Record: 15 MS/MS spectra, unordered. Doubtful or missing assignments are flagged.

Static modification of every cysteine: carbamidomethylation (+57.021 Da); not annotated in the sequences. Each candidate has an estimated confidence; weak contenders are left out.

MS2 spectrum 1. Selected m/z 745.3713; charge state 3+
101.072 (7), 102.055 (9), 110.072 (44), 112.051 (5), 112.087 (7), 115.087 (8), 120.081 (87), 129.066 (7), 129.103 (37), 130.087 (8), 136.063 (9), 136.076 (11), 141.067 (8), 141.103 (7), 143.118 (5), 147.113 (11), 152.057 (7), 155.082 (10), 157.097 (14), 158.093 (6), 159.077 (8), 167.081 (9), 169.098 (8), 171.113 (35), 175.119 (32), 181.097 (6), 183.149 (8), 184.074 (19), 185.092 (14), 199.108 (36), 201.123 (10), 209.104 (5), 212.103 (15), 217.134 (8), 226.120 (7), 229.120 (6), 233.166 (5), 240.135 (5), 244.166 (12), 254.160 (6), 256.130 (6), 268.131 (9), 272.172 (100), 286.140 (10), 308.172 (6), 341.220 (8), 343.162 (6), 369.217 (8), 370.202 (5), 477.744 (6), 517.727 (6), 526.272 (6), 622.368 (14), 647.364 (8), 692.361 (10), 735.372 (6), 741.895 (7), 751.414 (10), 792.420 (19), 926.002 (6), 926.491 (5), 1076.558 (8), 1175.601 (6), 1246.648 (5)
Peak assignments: imm E = 102.055, imm H = 110.072, imm R-NH3 = 112.087, int(TG-H2O) = 141.067, int(GP) = 155.082, int(PS-CO) = 157.097, y1-NH3 = 158.093, int(TG) = 159.077, int(PS-H2O) = 167.081, a2 = 171.113, y1 = 175.119, b2-H2O = 181.097, int(PS) = 185.092, b2 = 199.108, int(HA) = 209.104, y2-H2O = 254.160, int(PTG) = 256.130, b3-H2O = 268.131, y2 = 272.172, b3 = 286.140, int(VHA) = 308.172, int(SPTG) = 343.162, y6-H3PO4 = 622.368, y13-H3PO4^2 = 692.361, y14-H3PO4^2 = 741.895, y7-H3PO4 = 751.414, y18-H3PO4^2 = 926.002, y10-H3PO4 = 1076.558, y11-H3PO4 = 1175.601, y12-H3PO4 = 1246.648
Match: TPSPTGIVHAVSTHEGPIT(ph)PR 98%
Molecular formula: C94H153N28O33P
Cleavages seen: 4 of 20
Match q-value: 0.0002
Observed mass: 2233.092 Da

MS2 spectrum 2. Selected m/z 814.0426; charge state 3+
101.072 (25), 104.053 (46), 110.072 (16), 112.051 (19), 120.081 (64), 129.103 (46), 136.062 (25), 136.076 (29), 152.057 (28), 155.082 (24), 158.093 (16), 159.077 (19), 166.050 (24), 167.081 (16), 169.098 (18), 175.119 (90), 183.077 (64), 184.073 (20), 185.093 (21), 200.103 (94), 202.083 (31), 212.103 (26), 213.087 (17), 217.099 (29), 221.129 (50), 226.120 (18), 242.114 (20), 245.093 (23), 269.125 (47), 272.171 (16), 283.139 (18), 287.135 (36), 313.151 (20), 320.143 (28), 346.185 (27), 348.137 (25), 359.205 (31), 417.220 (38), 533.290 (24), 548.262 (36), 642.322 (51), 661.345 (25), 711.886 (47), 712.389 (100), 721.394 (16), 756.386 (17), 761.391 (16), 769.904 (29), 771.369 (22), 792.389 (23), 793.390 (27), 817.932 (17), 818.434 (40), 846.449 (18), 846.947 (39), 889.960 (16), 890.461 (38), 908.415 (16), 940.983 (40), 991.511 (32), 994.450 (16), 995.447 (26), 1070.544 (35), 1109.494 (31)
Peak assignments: imm Q = 101.072, imm Y = 136.076, y1-NH3 = 158.093, y1 = 175.119, y2 = 272.171, y6-NH3^2 = 313.151, y3 = 359.205, y6 = 642.322, y7 = 771.369
Match: KSSIVS(ph)ITTVTQT(ph)YEPADSPR 15%; KSSIVS(ph)ITTVT(ph)QTYEPADSPR 10%; KSSIVS(ph)ITT(ph)VTQTYEPADSPR 5%; KSS(ph)IVSITTVTQT(ph)YEPADSPR 5%
Too few site-determining ions to place the modification firmly.
Observed mass: 2439.106 Da

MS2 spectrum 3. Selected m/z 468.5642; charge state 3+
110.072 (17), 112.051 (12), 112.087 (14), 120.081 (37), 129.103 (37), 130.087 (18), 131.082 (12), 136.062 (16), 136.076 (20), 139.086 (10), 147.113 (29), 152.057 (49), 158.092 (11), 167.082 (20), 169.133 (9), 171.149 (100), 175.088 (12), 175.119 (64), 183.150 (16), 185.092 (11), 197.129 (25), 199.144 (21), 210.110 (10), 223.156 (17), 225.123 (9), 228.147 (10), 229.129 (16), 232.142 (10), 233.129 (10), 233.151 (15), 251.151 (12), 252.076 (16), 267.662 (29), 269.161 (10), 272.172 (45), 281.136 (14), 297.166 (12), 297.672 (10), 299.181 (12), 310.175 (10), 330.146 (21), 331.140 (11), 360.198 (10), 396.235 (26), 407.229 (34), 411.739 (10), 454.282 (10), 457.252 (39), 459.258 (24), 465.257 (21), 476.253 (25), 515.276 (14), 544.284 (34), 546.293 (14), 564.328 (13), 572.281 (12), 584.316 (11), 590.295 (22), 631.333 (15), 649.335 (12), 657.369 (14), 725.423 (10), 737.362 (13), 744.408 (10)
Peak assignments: imm R-NH3 = 112.087, y1-NH3 = 158.092, y1 = 175.119, b2 = 228.147, y4^2 = 229.129, b5-H3PO4^2 = 233.129, b3 = 299.181, y3 = 360.198, b4 = 396.235, y4 = 457.252, b5-H3PO4 = 465.257, y5 = 544.284, b7-H3PO4 = 649.335, y6 = 657.369, y7 = 744.408
Match: ARAPS(ph)PSLSPNAR 95%
Molecular formula: C55H95N20O21P
Cleavages seen: 9 of 12
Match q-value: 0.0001
Observed mass: 1402.671 Da

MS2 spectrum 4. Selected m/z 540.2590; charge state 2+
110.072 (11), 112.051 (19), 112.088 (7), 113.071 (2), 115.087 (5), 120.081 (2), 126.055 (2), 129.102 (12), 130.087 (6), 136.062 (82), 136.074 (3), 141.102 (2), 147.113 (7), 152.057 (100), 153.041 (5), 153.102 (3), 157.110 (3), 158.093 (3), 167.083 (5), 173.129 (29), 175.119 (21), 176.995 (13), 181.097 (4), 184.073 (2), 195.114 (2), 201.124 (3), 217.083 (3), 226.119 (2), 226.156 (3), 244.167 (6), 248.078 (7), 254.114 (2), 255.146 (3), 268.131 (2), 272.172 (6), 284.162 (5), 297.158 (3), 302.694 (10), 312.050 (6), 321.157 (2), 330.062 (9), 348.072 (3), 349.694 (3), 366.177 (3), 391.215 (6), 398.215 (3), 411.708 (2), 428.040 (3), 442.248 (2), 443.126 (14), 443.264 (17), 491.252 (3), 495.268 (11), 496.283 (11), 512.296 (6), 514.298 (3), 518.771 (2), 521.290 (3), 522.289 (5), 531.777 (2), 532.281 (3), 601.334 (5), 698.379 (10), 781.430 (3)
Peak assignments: y1-H2O = 129.102, y1-NH3 = 130.087, y1 = 147.113, a2 = 173.129, b2 = 201.124, b3-H3PO4 = 284.162, y8^2 = 349.694, y9-H3PO4^2 = 391.215, y5 = 443.264, y6 = 514.298, y7 = 601.334, y8 = 698.379, y9-H3PO4 = 781.430
Match: SIT(ph)PSAPAGAK 99%
Molecular formula: C43H75N12O18P
Cleavages seen: 6 of 10
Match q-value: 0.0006
Observed mass: 1078.503 Da

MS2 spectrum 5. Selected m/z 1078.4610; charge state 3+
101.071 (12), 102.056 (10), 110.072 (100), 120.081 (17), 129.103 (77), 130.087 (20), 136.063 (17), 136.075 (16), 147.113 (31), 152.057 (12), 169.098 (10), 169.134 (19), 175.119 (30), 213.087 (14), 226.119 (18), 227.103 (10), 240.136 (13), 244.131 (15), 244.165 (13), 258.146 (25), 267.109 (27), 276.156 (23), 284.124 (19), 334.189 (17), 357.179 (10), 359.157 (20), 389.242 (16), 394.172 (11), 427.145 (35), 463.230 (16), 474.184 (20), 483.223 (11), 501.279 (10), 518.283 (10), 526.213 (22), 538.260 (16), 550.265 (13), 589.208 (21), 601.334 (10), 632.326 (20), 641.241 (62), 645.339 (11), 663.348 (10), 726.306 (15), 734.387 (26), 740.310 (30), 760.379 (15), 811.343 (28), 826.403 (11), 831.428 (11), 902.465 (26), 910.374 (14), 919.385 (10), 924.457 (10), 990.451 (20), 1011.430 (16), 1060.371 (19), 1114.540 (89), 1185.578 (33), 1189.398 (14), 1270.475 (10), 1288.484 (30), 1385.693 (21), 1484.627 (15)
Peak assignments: imm Q = 101.071, imm E = 102.056, imm H = 110.072, y1-H2O = 129.103, y1-NH3 = 130.087, y1 = 147.113, int(AP) = 169.098, int(PD) = 213.087, b2-H2O = 226.119, b2-NH3 = 227.103, b2 = 244.131, y2-H2O = 258.146, int(HE) = 267.109, y2 = 276.156, int(APD) = 284.124, int(PVH) = 334.189, int(NEI) = 357.179, b3 = 359.157, y3 = 389.242, int(PVHE) = 463.230, b4 = 474.184, int(PDAAQ) = 483.223, y4 = 518.283, int(PVHES) = 550.265, b5 = 589.208, y5 = 632.326, int(PVHESL) = 663.348, y6 = 760.379, b15-H3PO4^2 = 811.343, y15^2 = 826.403, y7 = 831.428, y8 = 902.465, y17^2 = 924.457, b19-H3PO4^2 = 1011.430, b10-H3PO4 = 1060.371, y10 = 1114.540, y11 = 1185.578, b12-H3PO4 = 1288.484, y13 = 1385.693
Match: KDDDDS(ph)ESADEVPVHESLAPDAAQNEIEK 55%; KDDDDSES(ph)ADEVPVHESLAPDAAQNEIEK 45%
Too few site-determining ions to place the modification firmly.
Observed mass: 3232.361 Da

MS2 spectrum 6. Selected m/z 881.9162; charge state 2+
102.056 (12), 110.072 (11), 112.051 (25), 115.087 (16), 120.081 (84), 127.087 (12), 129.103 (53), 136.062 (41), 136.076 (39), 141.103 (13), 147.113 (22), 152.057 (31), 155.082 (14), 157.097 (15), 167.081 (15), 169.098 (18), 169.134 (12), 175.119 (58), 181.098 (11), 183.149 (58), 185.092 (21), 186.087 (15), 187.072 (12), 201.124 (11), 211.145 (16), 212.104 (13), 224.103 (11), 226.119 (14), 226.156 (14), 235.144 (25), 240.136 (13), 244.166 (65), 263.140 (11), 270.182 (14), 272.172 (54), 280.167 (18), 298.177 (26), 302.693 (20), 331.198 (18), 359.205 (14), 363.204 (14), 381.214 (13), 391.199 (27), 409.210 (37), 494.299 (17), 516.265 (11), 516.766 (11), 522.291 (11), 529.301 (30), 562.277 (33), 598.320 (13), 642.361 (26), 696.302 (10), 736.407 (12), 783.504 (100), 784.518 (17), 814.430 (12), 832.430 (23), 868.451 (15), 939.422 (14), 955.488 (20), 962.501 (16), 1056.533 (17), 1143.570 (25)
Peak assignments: y1-H2O = 129.103, y1 = 147.113, y2-H2O = 226.156, y2 = 244.166, int(ISP-H2O) = 280.167, int(ISP) = 298.177, y3 = 331.198, a4 = 381.214, b4-H2O = 391.199, b4 = 409.210, a5 = 494.299, b5 = 522.291, y5 = 529.301, y6-H3PO4 = 598.320, y6 = 696.302, y9-H3PO4 = 868.451, y10-H3PO4 = 955.488, y11-H3PO4 = 1056.533, y12-H3PO4 = 1143.570
Match: (pyro)-QISPLSTSGNVS(ph)PTSPK 98%
Molecular formula: C72H120N19O30P
Cleavages seen: 7 of 16
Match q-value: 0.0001
Observed mass: 1761.818 Da

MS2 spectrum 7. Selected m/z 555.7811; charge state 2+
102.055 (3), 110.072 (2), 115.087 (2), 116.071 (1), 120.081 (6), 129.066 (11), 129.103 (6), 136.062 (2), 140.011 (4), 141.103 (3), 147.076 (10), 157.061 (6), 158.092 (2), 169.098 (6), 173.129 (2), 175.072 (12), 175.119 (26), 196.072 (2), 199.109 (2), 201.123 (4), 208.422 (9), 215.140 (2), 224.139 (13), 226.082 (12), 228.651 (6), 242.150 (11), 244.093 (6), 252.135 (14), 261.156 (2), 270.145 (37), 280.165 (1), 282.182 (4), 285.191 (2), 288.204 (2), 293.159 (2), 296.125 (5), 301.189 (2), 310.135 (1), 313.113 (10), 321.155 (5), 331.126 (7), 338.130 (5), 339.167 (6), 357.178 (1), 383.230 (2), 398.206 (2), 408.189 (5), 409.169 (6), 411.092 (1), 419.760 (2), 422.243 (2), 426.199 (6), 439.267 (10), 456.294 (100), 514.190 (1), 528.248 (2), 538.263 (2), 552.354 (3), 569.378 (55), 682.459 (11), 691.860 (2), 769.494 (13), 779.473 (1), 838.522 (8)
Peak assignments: int(PA-CO) = 141.103, a2 = 147.076, b2-H2O = 157.061, y1-NH3 = 158.092, int(PA) = 169.098, int(SL-CO) = 173.129, b2 = 175.072, y1 = 175.119, int(SL) = 201.123, b3-H3PO4 = 244.093, int(LPA) = 282.182, y5^2 = 285.191, y2 = 288.204, b4-H3PO4 = 331.126, b4-H2O = 411.092, y8-H3PO4^2 = 419.760, y4-NH3 = 439.267, y4 = 456.294, y5-NH3 = 552.354, y5 = 569.378, y6 = 682.459, y7 = 769.494, y8-H3PO4 = 838.522
Match: SSS(ph)SLLPALR 98%
Molecular formula: C44H80N13O18P
Cleavages seen: 7 of 9
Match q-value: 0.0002
Observed mass: 1109.548 Da

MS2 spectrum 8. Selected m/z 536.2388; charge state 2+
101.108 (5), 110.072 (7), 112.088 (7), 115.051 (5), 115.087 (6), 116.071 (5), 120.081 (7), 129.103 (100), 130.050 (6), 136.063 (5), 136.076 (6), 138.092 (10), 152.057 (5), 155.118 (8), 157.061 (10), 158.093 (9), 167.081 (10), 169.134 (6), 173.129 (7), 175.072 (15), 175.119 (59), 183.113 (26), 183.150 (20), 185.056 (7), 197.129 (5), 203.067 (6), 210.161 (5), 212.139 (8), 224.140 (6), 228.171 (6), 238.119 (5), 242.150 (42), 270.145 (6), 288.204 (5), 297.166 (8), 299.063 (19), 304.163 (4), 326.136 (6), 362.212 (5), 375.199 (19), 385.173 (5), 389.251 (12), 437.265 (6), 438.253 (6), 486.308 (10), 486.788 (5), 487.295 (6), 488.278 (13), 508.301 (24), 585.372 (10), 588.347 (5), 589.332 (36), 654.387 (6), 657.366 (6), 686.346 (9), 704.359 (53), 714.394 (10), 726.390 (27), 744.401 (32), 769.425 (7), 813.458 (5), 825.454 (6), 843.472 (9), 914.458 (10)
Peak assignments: imm R-NH3 = 112.088, b2-H3PO4 = 157.061, y1-NH3 = 158.093, y1 = 175.119, b3-H3PO4 = 270.145, y2 = 304.163, y3 = 375.199, b4-H3PO4 = 385.173, y5 = 589.332, y6-H2O = 686.346, y6 = 704.359
Match: SS(ph)IDTLAER 65%; S(ph)SIDTLAER 35%
Too few site-determining ions to place the modification firmly.
Observed mass: 1070.463 Da

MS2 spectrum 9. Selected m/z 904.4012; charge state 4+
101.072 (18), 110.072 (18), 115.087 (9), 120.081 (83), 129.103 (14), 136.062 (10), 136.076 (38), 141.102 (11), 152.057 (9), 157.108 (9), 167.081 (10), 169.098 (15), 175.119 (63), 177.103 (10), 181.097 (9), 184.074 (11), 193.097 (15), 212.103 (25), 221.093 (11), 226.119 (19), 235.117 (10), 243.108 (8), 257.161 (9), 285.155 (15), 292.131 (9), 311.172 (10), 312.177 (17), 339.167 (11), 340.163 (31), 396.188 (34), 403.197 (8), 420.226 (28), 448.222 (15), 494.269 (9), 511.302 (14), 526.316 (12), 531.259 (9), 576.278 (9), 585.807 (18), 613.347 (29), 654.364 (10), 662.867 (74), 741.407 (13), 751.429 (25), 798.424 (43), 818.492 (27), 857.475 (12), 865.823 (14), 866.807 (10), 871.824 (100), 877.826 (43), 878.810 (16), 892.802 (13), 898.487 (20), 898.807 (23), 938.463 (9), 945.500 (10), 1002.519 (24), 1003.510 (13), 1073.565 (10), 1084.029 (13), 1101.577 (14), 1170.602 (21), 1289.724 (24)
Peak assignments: imm Q = 101.072, imm H = 110.072, imm F = 120.081, imm Y = 136.076, y1-H2O = 157.108, y1 = 175.119, int(PAG) = 226.119, a4 = 257.161, b4 = 285.155, int(GYA) = 292.131, y2 = 312.177, int(QPN) = 340.163, a5 = 420.226, b5 = 448.222, y4 = 526.316, b6 = 576.278, y11^2 = 585.807, y5 = 613.347, y6 = 741.407, y7 = 798.424, y8 = 945.500, y9 = 1002.519, y10 = 1073.565, y11 = 1170.602
Match: GGLGYQPNQYGM(ox)S(ph)PQAPHGYASSPAGFGQSTLHR 50%; GGLGYQPNQYGM(ox)SPQAPHGYASS(ph)PAGFGQSTLHR 15%; GGLGYQPNQYGM(ox)SPQAPHGY(ph)ASSPAGFGQSTLHR 10%; GGLGYQPNQYGM(ox)SPQAPHGYAS(ph)SPAGFGQSTLHR 5%
Too few site-determining ions to place the modification firmly.
Observed mass: 3613.576 Da

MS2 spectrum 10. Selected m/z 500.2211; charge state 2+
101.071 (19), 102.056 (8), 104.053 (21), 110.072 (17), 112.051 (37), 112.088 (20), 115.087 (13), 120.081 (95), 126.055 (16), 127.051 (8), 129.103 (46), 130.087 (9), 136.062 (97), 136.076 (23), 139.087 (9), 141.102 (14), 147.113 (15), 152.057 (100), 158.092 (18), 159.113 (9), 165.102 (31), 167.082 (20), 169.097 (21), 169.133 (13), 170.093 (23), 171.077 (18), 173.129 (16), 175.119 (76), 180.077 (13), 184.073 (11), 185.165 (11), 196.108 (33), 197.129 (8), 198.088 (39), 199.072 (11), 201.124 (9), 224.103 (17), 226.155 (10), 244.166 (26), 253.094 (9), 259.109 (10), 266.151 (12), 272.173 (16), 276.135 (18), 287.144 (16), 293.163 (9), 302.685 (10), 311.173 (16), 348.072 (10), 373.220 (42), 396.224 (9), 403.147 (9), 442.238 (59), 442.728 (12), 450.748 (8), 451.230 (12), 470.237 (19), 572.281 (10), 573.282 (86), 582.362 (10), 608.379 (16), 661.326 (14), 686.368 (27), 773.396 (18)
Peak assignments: a1 = 101.071, imm M = 104.053, imm R-NH3 = 112.088, y1-NH3 = 158.092, y1 = 175.119, b2-H2O = 198.088, b2-NH3 = 199.072, y5-H3PO4^2 = 287.144, b3-H2O = 311.173, y3 = 373.220, y4-H3PO4 = 442.238, precursor-H3PO4^2 = 451.230, y5-H3PO4 = 573.282, y6-H3PO4 = 686.368, y7-H3PO4 = 773.396
Match: QSIMS(ph)PTR 99%
Molecular formula: C37H67N12O16PS
Cleavages seen: 2 of 7
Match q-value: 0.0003
Observed mass: 998.428 Da

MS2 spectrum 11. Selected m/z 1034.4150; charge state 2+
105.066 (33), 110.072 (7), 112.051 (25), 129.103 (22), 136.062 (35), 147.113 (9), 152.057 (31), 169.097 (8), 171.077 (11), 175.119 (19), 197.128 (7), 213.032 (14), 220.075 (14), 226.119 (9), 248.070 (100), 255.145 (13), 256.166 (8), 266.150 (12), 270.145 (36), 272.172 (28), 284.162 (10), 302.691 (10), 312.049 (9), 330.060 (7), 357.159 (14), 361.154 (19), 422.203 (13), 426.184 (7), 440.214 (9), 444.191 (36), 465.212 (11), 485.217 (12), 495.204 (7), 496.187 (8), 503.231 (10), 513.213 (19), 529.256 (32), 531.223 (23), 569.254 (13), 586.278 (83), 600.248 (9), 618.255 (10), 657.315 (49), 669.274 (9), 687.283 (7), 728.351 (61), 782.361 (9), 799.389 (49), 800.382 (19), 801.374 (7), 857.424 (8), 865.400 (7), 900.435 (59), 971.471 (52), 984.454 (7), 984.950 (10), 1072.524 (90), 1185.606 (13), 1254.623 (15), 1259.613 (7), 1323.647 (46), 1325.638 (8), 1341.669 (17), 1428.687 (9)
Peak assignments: y1 = 175.119, a2 = 220.075, int(AGP) = 226.119, b2 = 248.070, y2-NH3 = 255.145, y2 = 272.172, b3 = 361.154, b4-H3PO4 = 444.191, y4 = 529.256, b5-H3PO4 = 531.223, y5-NH3 = 569.254, y5 = 586.278, b6-H3PO4 = 618.255, y6 = 657.315, y7 = 728.351, y8-NH3 = 782.361, y8 = 799.389, y9 = 900.435, y10 = 971.471, y11 = 1072.524, y12 = 1185.606, y13-H3PO4 = 1254.623, y14-H3PO4 = 1341.669, y15-H3PO4 = 1428.687
Match: SCLT(ph)SSS(ph)ITATAAAGPCPR 90%; SCLTS(ph)SS(ph)ITATAAAGPCPR 10%
Too few site-determining ions to place the modification firmly.
Molecular formula: C76H132N24O35P2S2
Cleavages seen: 13 of 18
Observed mass: 2066.815 Da

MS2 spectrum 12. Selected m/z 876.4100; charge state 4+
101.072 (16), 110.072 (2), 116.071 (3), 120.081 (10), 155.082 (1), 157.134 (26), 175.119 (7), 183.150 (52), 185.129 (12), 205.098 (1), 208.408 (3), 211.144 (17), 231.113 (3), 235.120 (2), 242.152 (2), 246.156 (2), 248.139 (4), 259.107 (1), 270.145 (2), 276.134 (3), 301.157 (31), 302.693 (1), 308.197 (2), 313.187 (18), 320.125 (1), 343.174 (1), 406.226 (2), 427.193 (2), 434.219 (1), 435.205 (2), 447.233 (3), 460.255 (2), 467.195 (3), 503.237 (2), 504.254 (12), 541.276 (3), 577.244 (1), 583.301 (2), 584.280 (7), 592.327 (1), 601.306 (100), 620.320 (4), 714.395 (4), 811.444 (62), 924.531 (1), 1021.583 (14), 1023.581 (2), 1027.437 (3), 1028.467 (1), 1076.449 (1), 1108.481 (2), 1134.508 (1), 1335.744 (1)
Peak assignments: imm Q = 101.072, imm H = 110.072, imm F = 120.081, int(PG) = 155.082, a2 = 157.134, y1 = 175.119, int(PI-CO) = 183.150, b2 = 185.129, int(FG) = 205.098, int(PI) = 211.144, int(PH) = 235.120, int(IQ) = 242.152, y2 = 246.156, int(QF-CO) = 248.139, int(GSN) = 259.107, int(QF) = 276.134, y6^2 = 301.157, int(PIP) = 308.197, b3 = 313.187, int(GFD) = 320.125, y3-NH3 = 343.174, y8^2 = 406.226, int(PGSNA) = 427.193, int(PHAAG) = 434.219, y4 = 447.233, b4 = 460.255, int(FGFD) = 467.195, y5 = 504.254, y6-H2O = 583.301, y6-NH3 = 584.280, y6 = 601.306, y7 = 714.395, y8 = 811.444, y9 = 924.531, y10 = 1021.583, y14 = 1335.744
Match: AIQFGFDES(ph)PAITHST(ph)PHAAGSVPIPIPGSNAR 40%; AIQFGFDES(ph)PAITHS(ph)TPHAAGSVPIPIPGSNAR 15%; AIQFGFDES(ph)PAIT(ph)HSTPHAAGSVPIPIPGSNAR 10%; AIQFGFDES(ph)PAITHSTPHAAGS(ph)VPIPIPGSNAR 5%
Too few site-determining ions to place the modification firmly.
Observed mass: 3501.611 Da

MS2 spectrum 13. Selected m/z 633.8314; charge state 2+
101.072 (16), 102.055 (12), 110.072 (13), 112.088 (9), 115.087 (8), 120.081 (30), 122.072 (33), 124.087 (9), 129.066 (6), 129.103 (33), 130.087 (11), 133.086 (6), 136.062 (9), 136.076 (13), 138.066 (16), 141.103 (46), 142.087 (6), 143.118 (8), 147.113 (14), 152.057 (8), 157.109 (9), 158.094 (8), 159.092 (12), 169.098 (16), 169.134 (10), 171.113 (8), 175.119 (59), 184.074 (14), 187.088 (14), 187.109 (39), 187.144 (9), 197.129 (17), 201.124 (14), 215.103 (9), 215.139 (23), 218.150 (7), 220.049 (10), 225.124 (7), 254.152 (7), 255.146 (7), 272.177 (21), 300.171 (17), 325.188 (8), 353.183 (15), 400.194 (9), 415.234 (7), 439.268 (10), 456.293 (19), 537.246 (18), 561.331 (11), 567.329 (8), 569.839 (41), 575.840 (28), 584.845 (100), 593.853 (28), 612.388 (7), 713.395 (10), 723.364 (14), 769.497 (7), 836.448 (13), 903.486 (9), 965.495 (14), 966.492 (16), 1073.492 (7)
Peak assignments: imm R-NH3 = 112.088, y1-H2O = 157.109, y1-NH3 = 158.094, y1 = 175.119, b4-H3PO4 = 400.194, y4-NH3 = 439.268, y4 = 456.293, precursor-H3PO4^2 = 584.845, b7-H3PO4 = 713.395, y7 = 769.497
Match: RSSS(ph)SLLPALR 40%; RSS(ph)SSLLPALR 25%; RS(ph)SSSLLPALR 20%
Too few site-determining ions to place the modification firmly.
Observed mass: 1265.648 Da

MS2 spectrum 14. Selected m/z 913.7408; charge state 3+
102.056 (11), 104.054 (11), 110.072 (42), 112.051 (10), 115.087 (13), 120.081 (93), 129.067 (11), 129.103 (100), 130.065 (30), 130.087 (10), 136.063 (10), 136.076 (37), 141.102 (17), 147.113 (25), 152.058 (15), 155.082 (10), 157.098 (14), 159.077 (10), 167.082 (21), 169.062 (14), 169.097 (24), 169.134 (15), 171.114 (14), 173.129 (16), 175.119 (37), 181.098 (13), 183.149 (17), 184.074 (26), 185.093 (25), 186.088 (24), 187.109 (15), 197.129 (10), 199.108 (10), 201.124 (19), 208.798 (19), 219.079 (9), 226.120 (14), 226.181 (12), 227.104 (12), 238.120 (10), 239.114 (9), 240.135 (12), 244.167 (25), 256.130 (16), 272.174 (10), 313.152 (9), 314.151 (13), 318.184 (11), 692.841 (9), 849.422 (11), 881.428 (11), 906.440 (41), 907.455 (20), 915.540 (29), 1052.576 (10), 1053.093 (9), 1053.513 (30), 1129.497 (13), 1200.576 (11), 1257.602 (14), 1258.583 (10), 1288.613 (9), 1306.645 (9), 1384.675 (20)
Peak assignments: imm E = 102.056, imm F = 120.081, b2-NH3 = 169.062, y1 = 175.119, b2 = 186.088, y13^2 = 692.841, y8 = 849.422, y9 = 906.440, y10 = 1053.513, b11-H3PO4 = 1129.497, y11 = 1200.576, b12-H3PO4 = 1257.602, y13 = 1384.675
Match: GQES(ph)TARNSSEKPSFFGGSSTVGWR 50%; GQEST(ph)ARNSSEKPSFFGGSSTVGWR 15%; GQESTARNS(ph)SEKPSFFGGSSTVGWR 15%; GQESTARNSS(ph)EKPSFFGGSSTVGWR 10%
Too few site-determining ions to place the modification firmly.
Observed mass: 2738.201 Da

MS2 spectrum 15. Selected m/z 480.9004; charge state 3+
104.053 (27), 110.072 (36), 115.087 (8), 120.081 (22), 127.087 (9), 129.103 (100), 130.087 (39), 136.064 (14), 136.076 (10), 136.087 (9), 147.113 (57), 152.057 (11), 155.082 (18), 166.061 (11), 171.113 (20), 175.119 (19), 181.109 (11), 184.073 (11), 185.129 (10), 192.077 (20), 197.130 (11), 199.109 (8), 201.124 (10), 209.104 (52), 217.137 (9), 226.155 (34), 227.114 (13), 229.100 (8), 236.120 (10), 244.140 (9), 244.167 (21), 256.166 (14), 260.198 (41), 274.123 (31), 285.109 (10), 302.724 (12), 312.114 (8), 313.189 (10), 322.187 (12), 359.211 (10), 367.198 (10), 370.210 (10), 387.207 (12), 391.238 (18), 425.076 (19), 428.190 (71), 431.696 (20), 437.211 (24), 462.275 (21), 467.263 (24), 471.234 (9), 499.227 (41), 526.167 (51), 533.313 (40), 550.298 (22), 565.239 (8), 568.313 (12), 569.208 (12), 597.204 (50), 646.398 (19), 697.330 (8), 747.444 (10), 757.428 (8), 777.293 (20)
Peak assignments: imm M = 104.053, y1-H2O = 129.103, y1-NH3 = 130.087, y1 = 147.113, int(PT-CO) = 171.113, int(LA) = 185.129, int(PT) = 199.109, b2-NH3 = 227.114, b2 = 244.140, int(LAA) = 256.166, y2 = 260.198, int(AAM) = 274.123, int(LAAM) = 387.207, y3 = 391.238, b4-H3PO4 = 428.190, y4 = 462.275, b5-H3PO4 = 499.227, b4 = 526.167, y5 = 533.313, y11-H3PO4^2 = 550.298, a5 = 569.208, b5 = 597.204, y6 = 646.398, b7-H3PO4 = 697.330, y7 = 747.444, b7-H2O = 777.293
Match: SRS(ph)DAPTLAAMLK 98%
Molecular formula: C57H102N17O22PS
Cleavages seen: 10 of 12
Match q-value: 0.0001
Observed mass: 1439.679 Da

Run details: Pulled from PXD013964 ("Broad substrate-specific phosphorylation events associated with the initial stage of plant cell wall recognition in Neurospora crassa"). Sample: Neurospora crassa. Mycelia lysed, reduced, alkylated, trypsin digested, C18 desalted; 200 µg peptides enriched for phosphopeptides by Fe3+-NTA IMAC; label-free LC-MS/MS on Q Exactive (HF) for global and phospho-proteome. Protein cleavage by trypsin.